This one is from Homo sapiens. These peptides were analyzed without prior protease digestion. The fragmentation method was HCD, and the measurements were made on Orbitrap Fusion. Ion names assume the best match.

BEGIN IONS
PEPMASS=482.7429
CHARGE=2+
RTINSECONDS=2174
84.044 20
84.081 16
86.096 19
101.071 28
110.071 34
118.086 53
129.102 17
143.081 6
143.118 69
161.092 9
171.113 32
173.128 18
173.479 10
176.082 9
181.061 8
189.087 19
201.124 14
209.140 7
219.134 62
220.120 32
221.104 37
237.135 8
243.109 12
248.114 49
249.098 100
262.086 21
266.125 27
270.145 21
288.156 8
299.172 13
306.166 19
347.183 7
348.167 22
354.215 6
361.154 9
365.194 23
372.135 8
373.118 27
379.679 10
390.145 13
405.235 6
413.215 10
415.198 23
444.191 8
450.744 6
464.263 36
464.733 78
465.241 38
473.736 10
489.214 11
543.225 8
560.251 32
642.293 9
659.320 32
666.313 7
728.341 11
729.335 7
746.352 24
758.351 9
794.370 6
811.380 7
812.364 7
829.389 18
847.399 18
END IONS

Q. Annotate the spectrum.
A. 84.044 (immonium Q-NH3), 101.071 (immonium Q), 118.086 (y1), 143.118 (a2), 171.113 (b2), 201.124 (y2-H2O), 219.134 (y2), 288.156 (y3-H2O), 299.172 (b3), 306.166 (y3), 361.154 (internal-NM(+15.99)V), 390.145 (internal-QNM(+15.99)), 405.235 (y4), 413.215 (b4), 450.744 (precursor-CH4SO++), 473.736 (precursor-H2O++), 489.214 (internal-VQNM(+15.99)), 543.225 (b5-NH3), 560.251 (b5), 642.293 (b6-NH3), 659.320 (b6), 666.313 (y6), 728.341 (b7-H2O), 746.352 (b7), 794.370 (y7), 829.389 (b8-H2O), 847.399 (b8)

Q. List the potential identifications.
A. AVQNM(+15.99)VSTV
Estimated confidence: 0.99

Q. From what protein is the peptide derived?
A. Spermatid perinuclear RNA-binding protein (STRBP, Q96SI9), residues 30 to 38.

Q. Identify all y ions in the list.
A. y1, y2, y3, y4, y6 and y7.

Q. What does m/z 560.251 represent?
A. m/z 560.251: b5, the first 5 residues (AVQNM), charge 1+.

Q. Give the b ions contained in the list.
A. b2, b3, b4, b5, b6, b7 and b8.